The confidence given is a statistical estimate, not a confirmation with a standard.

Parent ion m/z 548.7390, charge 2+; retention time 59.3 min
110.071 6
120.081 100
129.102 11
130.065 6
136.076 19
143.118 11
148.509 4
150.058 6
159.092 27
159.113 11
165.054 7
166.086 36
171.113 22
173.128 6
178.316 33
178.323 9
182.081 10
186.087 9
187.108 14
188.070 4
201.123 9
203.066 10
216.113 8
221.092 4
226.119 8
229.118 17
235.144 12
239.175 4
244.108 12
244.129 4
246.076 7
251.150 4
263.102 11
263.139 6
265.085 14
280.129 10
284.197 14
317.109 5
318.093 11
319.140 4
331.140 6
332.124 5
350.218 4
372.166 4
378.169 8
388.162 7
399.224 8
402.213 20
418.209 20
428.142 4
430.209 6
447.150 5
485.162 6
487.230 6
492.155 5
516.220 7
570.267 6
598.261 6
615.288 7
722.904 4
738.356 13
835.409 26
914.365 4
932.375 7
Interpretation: VSGWGQSDNF
Posterior probability: 0.99
Could also be: none
Mods: none | Molecular formula: C48H65N13O17 | Calculated mass: 1095.4621 Da | Intensity explained: 40% | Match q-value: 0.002 | From protein: Haptoglobin-related protein (HPR, P00739) | Position in protein: 223-232 | Measured neutral mass: 1095.463 Da | Residues whose order the peaks leave open: V1-S2, S7-D8
Fragment ions:
y1: 166.086
y2: 280.129
b2: 187.108
b3: 244.129
b4: 430.209
b5: 487.230
b6: 615.288
y2-NH3: 263.102
b3-H2O: 226.119
b6-NH3: 598.261
b9-NH3: 914.365
a2: 159.113
a4: 402.213
int SDN: 317.109
int SGW: 331.140
int WGQ: 372.166
int SGWG: 388.162
immonium F: 120.081
immonium W: 159.092

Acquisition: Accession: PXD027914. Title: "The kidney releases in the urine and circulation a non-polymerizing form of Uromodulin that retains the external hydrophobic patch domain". The sample is from Homo sapiens. The study asks whether a non-polymerizing form of uromodulin that keeps the external hydrophobic patch (THP+EHP) exists in urine and serum. Uromodulin was immunoprecipitated from human urine (after removing polymerizing THP) or from serum and digested with trypsin or chymotrypsin to map its C terminus by LC-MS/MS with different fragmentation modes. Conditions of this sample: method: Orbitrap Fusion Lumos, chymotrypsin digest, EThcD. Protein cleavage by chymotrypsin. The spectra were recorded with HCD fragmentation.